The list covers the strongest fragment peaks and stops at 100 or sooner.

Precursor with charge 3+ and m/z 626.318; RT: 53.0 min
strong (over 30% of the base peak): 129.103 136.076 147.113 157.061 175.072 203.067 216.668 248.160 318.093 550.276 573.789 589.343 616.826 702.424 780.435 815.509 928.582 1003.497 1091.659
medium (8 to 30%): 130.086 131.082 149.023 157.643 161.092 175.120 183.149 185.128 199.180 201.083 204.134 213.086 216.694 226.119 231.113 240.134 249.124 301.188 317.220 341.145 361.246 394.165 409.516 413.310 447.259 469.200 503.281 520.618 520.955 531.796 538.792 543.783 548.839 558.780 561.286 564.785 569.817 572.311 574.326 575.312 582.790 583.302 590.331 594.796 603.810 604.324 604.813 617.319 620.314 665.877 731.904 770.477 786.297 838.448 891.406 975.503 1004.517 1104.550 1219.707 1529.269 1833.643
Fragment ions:
147.113  y1 +K
589.343  y5
702.424  y6 +L
815.509  y7 +I
928.582  y8 +L
1091.659  y9 +Y
1219.707  y10 +Q
731.904  y12++ +DQ
780.435  y13++ +P
203.067  b2 +SD
318.093  b3 +D
786.297  b7
129.103  y1-H2O
130.086  y1-NH3
572.311  y5-NH3
665.877  y11-NH3++
175.072  a2
620.314  precursor-H2O+++
341.145  internal PDQ
136.076  imm(Y)
Likeliest peptide: SDDPDQQYLILNTARK
Posterior probability: 0.99
Modified residues: none
Monoisotopic mass: 1875.9327 Da
Explained intensity: 40%
Cleavages seen: 10 of 15
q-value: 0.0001
Protein: Vacuolar protein sorting-associated protein 35 (Vps35, Q9EQH3)
Location: 500-515
Neutral mass: 1875.932 Da

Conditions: The sample was obtained from Mus musculus. Sample details: strain: NRAS-mutated mouse melanoma cells; material: cultured melanoma cells; medium: HAM F-12 with 10% fetal bovine serum; extract: anti-ARAF immunoprecipitation, on-bead tryptic digest. Proteins were proteolysed with trypsin. The spectra come from Q Exactive HF-X, and fragmentation was by HCD.